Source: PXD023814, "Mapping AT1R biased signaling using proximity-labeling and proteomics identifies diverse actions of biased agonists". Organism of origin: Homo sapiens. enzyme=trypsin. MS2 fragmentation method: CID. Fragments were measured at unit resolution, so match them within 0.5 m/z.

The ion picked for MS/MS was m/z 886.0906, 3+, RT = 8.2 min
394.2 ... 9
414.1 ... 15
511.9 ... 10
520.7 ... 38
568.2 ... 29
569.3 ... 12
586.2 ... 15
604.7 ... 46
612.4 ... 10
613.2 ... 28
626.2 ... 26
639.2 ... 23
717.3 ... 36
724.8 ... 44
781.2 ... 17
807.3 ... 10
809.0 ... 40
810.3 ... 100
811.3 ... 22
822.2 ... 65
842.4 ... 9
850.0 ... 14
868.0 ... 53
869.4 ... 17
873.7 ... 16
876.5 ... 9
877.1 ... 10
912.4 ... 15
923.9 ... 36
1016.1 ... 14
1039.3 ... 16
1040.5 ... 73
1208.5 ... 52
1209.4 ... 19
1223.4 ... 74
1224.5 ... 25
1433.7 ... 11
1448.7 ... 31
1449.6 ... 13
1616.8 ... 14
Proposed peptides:
1) [+229.1629]-GSGHSQEQPAPQPSGGDPSPPQER (prob. 0.90)
Error: +0.9 ppm | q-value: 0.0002 | Protein: Caskin-2 (CASKIN2, Q8WXE0) | Residues the ladder does not order: G1-H4, S5-E7, P9-A10, P11-Q12, P13-S14, G15-D17, P18-S19, P20-R24
Annotation: 414.1 y3-H2O | 520.7 b8++ | 568.2 b4 | 604.7 b10++ | 612.4 y12++ | 626.2 y5 | 717.3 b12++ | 724.8 y14++ | 809.0 y16++ | 810.3 y7 | 811.3 y7 iso1 | 912.4 b7 | 923.9 b17++ | 1016.1 b19++ | 1039.3 y10 | 1040.5 b8 | 1208.5 b10 | 1209.4 b10 iso1 | 1223.4 y12 | 1224.5 y12 iso1 | 1433.7 b12 | 1448.7 y14 | 1449.6 y14 iso1